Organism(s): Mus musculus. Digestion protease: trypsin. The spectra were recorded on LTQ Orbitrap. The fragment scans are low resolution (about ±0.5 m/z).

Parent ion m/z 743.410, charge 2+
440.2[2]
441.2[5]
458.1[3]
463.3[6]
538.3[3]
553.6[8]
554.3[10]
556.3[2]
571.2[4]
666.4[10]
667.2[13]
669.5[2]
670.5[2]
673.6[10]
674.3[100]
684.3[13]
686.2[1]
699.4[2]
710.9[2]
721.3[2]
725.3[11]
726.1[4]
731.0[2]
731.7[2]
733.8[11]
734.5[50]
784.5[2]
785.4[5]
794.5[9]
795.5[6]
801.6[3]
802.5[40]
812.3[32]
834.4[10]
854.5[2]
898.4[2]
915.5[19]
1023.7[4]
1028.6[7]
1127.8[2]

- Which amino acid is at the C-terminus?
  R, that is, arginine.

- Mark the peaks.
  [(463.3, "y4"), (674.3, "y6 +PN"), (802.5, "y7 +Q"), (915.5, "y8 +L"), (1028.6, "y9 +L"), (1127.8, "y10 +V"), (458.1, "b4"), (571.2, "b5 +L"), (684.3, "b6 +L"), (812.3, "b7 +Q"), (1023.7, "b9 +PN"), (785.4, "y7-NH3"), (440.2, "b4-H2O"), (441.2, "b4-NH3"), (554.3, "b5-NH3"), (666.4, "b6-H2O"), (667.2, "b6-NH3"), (794.5, "b7-H2O"), (734.5, "parent-H2O(2+)")]

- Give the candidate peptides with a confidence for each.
  QTEVLLQPNPNAR[Label:13C(6)]
Certainty: 0.99

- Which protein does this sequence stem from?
  Endophilin-B1 (Sh3glb1, Q9JK48), residues 62 to 74.

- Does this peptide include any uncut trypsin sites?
  There are none.

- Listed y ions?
  y4, y6, y7, y8, y9 and y10.

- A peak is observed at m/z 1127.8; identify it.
  Assignment for m/z 1127.8: y10, i.e. the last 10 residues (VLLQPNPNAR), charge 1+.